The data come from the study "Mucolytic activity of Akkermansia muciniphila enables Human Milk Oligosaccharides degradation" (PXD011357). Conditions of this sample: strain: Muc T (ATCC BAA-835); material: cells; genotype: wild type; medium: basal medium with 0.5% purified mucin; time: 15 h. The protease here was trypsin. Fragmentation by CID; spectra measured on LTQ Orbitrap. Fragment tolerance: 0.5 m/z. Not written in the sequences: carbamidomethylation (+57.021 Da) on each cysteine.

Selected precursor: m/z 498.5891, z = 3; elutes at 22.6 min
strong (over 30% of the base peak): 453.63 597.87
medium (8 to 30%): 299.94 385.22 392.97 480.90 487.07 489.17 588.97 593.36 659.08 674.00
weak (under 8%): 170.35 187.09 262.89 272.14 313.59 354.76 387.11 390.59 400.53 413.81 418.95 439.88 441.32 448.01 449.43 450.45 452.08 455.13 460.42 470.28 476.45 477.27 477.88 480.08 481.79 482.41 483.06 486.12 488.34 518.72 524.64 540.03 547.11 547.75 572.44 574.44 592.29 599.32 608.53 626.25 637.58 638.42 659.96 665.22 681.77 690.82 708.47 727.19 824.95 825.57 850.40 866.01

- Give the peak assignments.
  a2 (272.14) | b2 (299.94) | y11-H2O(2+) (588.97) | y5-H2O (593.36) | y11(2+) (597.87) | y6 (708.47)

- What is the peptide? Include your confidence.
  1. LWTGAEQPADHLR (confidence 99%)

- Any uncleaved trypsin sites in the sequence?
  There are none.